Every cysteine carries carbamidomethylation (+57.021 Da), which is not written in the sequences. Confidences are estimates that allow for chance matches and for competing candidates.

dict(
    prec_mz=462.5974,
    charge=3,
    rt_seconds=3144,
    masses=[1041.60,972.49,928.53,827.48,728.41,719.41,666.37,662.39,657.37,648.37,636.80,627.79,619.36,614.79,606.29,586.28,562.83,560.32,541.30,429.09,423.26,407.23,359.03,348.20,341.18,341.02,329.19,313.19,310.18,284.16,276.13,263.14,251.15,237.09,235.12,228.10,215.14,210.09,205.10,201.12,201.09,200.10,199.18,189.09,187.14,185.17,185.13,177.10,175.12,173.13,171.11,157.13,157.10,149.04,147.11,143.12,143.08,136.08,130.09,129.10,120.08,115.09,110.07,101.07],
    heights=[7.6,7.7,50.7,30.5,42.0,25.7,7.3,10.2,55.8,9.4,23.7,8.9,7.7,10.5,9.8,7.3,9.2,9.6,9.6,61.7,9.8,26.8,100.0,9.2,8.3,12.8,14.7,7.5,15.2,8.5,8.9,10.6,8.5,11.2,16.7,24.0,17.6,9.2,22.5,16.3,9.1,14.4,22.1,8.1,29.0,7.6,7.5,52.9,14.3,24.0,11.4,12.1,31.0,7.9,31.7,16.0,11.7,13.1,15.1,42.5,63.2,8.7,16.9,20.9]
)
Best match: VGSTLTVAPHIYK 0.99
Theoretical neutral mass: 1384.7715 Da; Error: -0.8 ppm; Share of listed intensity explained: 32%; Bonds covered: 10 of 12; Precursor neutral mass: 1384.770 Da; Residues whose order the peaks leave open: V1-G2, S3-T4
Ion assignments: 110.07 imm H; 129.10 a2; 130.09 y1-NH3; 136.08 imm Y; 147.11 y1; 157.10 b2; 310.18 y2; 329.19 y5²⁺; 348.20 PHI internal; 423.26 y3; 541.30 b6-H2O; 560.32 y4; 657.37 y5; 728.41 y6; 827.48 y7; 928.53 y8; 1041.60 y9

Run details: Species of origin: Methylocystis hydrogenophila. The sample: strain: SC2; material: cells. Cleaved with trypsin. Spectra were acquired on Q Exactive.